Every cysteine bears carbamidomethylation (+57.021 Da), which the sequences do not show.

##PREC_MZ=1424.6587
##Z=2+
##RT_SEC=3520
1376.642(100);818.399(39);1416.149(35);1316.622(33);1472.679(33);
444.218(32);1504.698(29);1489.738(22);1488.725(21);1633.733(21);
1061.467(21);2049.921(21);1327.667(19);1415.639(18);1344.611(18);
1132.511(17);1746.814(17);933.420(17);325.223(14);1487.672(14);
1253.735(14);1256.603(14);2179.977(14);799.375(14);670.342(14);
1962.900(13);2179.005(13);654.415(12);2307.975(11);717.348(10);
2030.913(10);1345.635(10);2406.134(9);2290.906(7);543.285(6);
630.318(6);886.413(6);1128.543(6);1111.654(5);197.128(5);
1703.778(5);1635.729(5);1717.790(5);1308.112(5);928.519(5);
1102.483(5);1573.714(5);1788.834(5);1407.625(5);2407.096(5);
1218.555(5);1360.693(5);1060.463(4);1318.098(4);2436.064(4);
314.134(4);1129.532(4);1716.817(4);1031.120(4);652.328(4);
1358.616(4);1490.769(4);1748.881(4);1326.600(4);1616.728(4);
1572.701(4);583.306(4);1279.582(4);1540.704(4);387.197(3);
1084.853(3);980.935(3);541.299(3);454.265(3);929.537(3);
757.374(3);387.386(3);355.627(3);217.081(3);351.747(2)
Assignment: SEPVKEESSELEQPFAQDTSSVGPDR
Confidence in the match: 0.99
PTMs: none | Mass error: -0.6 ppm | Intensity explained: 71% | Bonds covered: 21 of 25 | Precursor neutral mass: 2847.303 Da | Stretches of unproven order: S1-E2, S9-E10, P24-R26
Peak annotations:
* 387.197 = y3
* 444.218 = y4
* 543.285 = y5
* 630.318 = y6
* 717.348 = y7
* 818.399 = y8
* 933.420 = y9
* 1061.467 = y10
* 1132.511 = y11
* 1279.582 = y12
* 1376.642 = y13
* 1504.698 = y14
* 1633.733 = y15
* 1746.814 = y16
* 1962.900 = y18
* 2049.921 = y19
* 2179.005 = y20
* 1218.555 = y22++
* 1316.622 = y24++
* 217.081 = b2
* 314.134 = b3
* 541.299 = b5
* 670.342 = b6
* 799.375 = b7
* 886.413 = b8
* 1102.483 = b10
* 1344.611 = b12
* 1472.679 = b13
* 1716.817 = b15
* 2030.913 = b18
* 1358.616 = y13-H2O
* 1487.672 = y14-NH3
* 1616.728 = y15-NH3
* 1308.112 = y24-NH3++
* 652.328 = b6-H2O
* 1326.600 = b12-H2O
* 1415.639 = p-H2O++
* 1416.149 = p-NH3++
* 197.128 = internal PV
* 325.223 = internal PVK
* 454.265 = internal EPVK
* 583.306 = internal PVKEE

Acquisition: Organism(s): Homo sapiens. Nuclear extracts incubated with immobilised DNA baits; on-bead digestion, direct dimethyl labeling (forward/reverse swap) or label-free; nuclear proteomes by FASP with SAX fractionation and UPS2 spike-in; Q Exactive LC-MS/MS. Experimental condition: method: label-free. Protease: trypsin. Acquired with HCD fragmentation.